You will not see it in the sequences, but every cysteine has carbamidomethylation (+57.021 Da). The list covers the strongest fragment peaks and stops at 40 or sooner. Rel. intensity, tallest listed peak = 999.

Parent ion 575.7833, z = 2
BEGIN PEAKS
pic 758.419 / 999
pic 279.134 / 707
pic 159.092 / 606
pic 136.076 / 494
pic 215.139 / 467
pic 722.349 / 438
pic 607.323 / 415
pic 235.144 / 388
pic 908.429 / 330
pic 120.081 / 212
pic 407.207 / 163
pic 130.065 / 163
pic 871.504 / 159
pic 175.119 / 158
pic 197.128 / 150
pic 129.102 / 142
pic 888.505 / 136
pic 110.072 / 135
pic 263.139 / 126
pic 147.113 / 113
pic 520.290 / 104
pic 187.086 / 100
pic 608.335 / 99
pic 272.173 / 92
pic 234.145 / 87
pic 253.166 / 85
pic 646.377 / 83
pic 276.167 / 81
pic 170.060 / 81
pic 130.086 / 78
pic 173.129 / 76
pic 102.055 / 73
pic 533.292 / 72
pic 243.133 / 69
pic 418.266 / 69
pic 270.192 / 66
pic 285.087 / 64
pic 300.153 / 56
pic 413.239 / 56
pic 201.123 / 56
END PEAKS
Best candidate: ELWDSIMTR
How sure: 99%
Other candidates: none in contention
Monoisotopic mass: 1149.5488 Da
Share of listed intensity explained: 36%
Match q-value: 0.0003
Protein match: Spliceosome associated factor 3, U4/U6 recycling protein (SART3, Q15020)
Organism: Homo sapiens
Order taken from the database: E1-L2
Fragment assignments: 159.092 is immonium W; 215.139 is a2; 722.349 is y6; 607.323 is y5; 908.429 is y7; 407.207 is y3; 175.119 is y1; 520.290 is y4; 276.167 is y2; 102.055 is a1; 243.133 is b2

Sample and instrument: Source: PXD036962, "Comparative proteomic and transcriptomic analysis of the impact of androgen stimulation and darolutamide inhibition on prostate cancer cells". Sample species: Homo sapiens. Cleavage enzyme: trypsin. Spectra were recorded on Q Exactive Plus using HCD fragmentation.